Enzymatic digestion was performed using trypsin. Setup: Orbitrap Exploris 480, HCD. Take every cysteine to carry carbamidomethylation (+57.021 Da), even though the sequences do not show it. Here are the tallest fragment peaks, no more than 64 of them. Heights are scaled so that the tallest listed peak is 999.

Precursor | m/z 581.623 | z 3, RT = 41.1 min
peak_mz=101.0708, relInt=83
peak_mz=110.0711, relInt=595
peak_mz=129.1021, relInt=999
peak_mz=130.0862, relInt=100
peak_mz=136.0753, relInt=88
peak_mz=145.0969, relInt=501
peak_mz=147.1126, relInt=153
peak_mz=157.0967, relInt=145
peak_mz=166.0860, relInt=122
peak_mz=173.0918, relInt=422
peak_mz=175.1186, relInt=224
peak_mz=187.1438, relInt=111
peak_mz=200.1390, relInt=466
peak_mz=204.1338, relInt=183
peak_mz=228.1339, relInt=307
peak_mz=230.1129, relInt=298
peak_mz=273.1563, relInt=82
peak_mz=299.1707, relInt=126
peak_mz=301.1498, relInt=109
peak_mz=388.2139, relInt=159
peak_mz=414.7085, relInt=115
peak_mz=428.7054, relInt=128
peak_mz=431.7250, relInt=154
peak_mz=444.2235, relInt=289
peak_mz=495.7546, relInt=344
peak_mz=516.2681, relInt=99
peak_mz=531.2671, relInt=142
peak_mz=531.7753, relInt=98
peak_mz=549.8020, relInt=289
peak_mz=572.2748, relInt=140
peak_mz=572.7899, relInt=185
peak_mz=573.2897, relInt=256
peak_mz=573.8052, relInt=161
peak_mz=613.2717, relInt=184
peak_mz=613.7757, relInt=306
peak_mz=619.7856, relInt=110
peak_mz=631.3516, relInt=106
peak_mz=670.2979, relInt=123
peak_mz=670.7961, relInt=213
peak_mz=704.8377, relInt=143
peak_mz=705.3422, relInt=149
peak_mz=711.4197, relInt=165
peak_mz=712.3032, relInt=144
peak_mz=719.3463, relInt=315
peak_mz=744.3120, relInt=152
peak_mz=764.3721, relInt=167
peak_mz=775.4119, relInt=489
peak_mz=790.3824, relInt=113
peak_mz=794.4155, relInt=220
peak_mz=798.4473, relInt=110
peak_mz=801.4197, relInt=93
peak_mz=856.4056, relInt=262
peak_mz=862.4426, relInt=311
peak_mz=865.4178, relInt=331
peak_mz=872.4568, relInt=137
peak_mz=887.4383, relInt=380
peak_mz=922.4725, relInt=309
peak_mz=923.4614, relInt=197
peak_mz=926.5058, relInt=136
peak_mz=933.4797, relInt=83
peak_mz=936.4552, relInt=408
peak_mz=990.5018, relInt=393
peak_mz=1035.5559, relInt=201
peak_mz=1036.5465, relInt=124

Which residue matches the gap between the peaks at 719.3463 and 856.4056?
A difference of 137.0593 is observed; it matches histidine (H), residue mass 137.0589.

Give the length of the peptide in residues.
16 residues long.

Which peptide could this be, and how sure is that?
QRGTEFHPGNNIGMGK, good, 90%

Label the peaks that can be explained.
{"y1-H2O": 129.1021, "imm H": 110.0711, "y9": 887.4383, "b6": 719.3463, "y9++": 444.2235, "b7": 856.4056, "y2": 204.1338, "y1": 147.1126, "b13++ isotope": 705.3422, "b13++": 704.8377, "b5": 572.2748, "b7++": 428.7054, "y8": 790.3824, "b11++": 619.7856, "y1-NH3": 130.0862, "a1": 101.0708}
Probable co-eluting peptide: NLATSQM[+15.9949]VQR, 2+, precursor 582.30. Ions: y1 175.1186, b2 228.1339, b3 299.1707, y6 764.3721, y7 865.4178, y8 936.4552